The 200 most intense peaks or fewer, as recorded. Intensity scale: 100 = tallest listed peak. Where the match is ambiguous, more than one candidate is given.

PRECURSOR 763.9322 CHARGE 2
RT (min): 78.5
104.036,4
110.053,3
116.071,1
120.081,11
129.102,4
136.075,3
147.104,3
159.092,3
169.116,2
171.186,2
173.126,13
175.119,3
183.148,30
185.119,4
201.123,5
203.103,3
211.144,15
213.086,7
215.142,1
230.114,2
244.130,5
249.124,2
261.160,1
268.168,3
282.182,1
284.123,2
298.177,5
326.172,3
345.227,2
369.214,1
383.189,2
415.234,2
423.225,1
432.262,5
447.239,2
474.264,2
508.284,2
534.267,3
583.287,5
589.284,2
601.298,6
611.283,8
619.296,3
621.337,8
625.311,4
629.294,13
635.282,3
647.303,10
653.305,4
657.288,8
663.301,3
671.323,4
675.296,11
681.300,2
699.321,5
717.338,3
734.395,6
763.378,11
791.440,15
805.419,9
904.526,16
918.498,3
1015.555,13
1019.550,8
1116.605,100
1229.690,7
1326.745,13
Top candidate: SIPLPDLGIFEAVR
Probability correct: 0.99
Could also be: none
Modified residues: none
Monoisotopic mass: 1525.8504 Da
Precursor mass error: -0.4 ppm
Backbone bonds with an ion: 10 of 13
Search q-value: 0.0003
Precursor neutral mass: 1525.850 Da
Stretches of unproven order: S1-I2, G8-I9, A12-V13
Fragment matches: {"1116.605": "y10", "183.148": "int(IP-CO)", "904.526": "y8", "791.440": "y7", "211.144": "int(IP)", "1326.745": "y12", "173.126": "a2", "120.081": "imm. F", "1019.550": "y9", "621.337": "y5", "1229.690": "y11", "213.086": "int(PD)", "298.177": "b3", "201.123": "b2", "326.172": "int(LPD)", "175.119": "y1", "474.264": "y4", "345.227": "y3", "423.225": "int(PLPD)", "261.160": "int(IF)"}

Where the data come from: Protein digestion was performed with trypsin.